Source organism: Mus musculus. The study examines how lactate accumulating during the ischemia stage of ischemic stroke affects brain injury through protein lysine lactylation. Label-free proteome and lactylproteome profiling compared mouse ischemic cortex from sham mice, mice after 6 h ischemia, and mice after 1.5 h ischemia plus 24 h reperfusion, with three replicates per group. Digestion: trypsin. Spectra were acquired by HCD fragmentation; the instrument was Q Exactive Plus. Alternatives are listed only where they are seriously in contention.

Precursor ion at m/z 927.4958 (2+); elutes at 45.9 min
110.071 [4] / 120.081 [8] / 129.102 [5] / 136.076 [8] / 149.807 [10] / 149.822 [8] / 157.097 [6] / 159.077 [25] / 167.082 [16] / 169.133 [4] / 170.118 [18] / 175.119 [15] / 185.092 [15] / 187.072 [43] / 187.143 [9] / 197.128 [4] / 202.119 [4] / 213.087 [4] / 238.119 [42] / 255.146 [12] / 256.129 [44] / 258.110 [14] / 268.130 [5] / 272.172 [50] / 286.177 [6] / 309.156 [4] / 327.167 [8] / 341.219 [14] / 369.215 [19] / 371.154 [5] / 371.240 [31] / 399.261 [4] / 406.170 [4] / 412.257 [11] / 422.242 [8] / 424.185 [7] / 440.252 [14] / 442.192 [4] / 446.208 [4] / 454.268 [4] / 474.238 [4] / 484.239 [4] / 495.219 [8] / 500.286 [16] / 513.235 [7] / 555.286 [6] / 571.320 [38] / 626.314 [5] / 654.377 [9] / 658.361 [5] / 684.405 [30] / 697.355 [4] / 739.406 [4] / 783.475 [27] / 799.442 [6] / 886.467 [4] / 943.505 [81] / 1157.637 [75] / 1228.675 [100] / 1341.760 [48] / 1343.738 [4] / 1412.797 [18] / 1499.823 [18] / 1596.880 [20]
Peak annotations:
- y_1, 175.12
- y_2, 272.17
- y_3, 371.24
- y_4, 500.29
- y_5, 571.32
- y_6, 684.41
- y_7, 783.48
- y_8, 943.51
- y_9, 1157.64
- y_10, 1228.68
- y_11, 1341.76
- y_12, 1412.80
- y_13, 1499.82
- y_14, 1596.88
- b_2, 187.07
- b_3, 258.11
- b_5, 442.19
- b_6, 513.24
- b_7, 626.31
- b_8, 697.36
- y_2-NH3, 255.15
- b_5-H2O, 424.19
- b_6-H2O, 495.22
- a_2, 159.08
- internal PS-CO, 157.10
- internal PS-H2O, 167.08
- internal VP-CO, 169.13
- internal PS, 185.09
- internal VP, 197.13
- internal APS-H2O, 238.12
- internal APS, 256.13
- internal AK[hydroxyisobutyryl], 286.18
- internal AAPS, 327.17
- internal PSAL, 369.22
- internal LAK[hydroxyisobutyryl], 399.26
- internal PSALA, 440.25
- internal AK[hydroxyisobutyryl]C[Carbamidomethyl], 446.21
- internal K[hydroxyisobutyryl]C[Carbamidomethyl]V, 474.24
Suggested sequence: DAAPSALAK[hydroxyisobutyryl]C[Carbamidomethyl]VLAEVPR 90%
PTMs: hydroxyisobutyrylation on K9 and carbamidomethylation on C10; Formula: C80H136N22O26S; Monoisotopic mass: 1852.9717 Da; Precursor error: +2.9 ppm; Share of listed intensity explained: 83%; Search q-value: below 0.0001; Species: Mus musculus